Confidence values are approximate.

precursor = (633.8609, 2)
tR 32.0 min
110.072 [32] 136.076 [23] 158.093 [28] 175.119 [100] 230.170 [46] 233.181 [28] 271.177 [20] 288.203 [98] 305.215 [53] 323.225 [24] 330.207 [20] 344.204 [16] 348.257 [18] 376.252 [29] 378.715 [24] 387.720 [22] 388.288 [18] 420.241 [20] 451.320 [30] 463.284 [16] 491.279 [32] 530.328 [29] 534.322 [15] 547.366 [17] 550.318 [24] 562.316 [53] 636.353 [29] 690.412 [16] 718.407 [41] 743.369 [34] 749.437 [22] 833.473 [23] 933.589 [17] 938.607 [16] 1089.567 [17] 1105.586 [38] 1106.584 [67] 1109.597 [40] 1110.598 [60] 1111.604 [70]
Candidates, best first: {"[+304.2071]-ETTLTELR": "near certain"}
Modified residues: a TMTpro tag on the N-terminus; Elemental formula: C48[13C]7H96N12[15N]2O19; Error: -6.3 ppm; Matched intensity: 28%; Cleavages seen: 5 of 7; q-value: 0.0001; Species: Homo sapiens; Peptide ends: one end was not made by the enzyme
Assignments:
158.093,y1-NH3+
175.119,y1+
271.177,y2-NH3+
288.203,y2+
305.215,whole tag
636.353,b3+
749.437,b4+
833.473,y7+

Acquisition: Sampled organism(s): Homo sapiens. Recorded for this sample: strain: LNCaP; material: nuclear lysate. Proteins were cut into peptides with trypsin. Instrument and fragmentation method: Orbitrap Exploris 480, HCD.